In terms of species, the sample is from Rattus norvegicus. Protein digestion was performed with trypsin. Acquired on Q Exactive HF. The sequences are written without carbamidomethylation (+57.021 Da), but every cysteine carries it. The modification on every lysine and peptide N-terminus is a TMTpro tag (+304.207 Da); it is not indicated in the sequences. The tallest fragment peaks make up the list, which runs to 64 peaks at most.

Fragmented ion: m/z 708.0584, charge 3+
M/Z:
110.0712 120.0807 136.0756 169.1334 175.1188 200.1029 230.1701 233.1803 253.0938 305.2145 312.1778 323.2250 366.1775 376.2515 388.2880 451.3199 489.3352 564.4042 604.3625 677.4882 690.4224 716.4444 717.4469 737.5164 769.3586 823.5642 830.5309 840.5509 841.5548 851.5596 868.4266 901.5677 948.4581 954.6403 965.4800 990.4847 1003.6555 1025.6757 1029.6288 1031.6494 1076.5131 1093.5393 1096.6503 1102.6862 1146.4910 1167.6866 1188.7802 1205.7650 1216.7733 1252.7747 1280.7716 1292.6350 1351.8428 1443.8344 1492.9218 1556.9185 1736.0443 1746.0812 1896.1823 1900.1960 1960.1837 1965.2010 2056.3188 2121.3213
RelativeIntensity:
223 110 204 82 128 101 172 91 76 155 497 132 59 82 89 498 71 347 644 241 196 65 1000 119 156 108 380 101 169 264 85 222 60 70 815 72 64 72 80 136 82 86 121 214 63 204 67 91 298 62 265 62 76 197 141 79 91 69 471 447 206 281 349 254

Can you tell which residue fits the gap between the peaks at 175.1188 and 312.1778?
Peak-to-peak difference 137.0590; matches histidine (H), residue mass 137.0589.

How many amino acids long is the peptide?
16 amino acid residues.

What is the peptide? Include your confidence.
AIDLIAQQPVNEVDHR
Chance of being right: 99%
Also possible: none close

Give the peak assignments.
110.0712: Imm-H | 175.1188: y1 | 305.2145: tag ion | 312.1778: y2 | 376.2515: b1 | 489.3352: b2 | 604.3625: b3 | 717.4469: b4 | 769.3586: y6 | 830.5309: b5 | 868.4266: y7 | 901.5677: b6 | 948.4581: y8-NH3 | 965.4800: y8 | 1029.6288: b7 | 1076.5131: y9-NH3 | 1093.5393: y9 | 1292.6350: y11

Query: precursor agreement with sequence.
Calculated m/z: 708.0574; error: +1.4 ppm.

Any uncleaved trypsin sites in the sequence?
None present.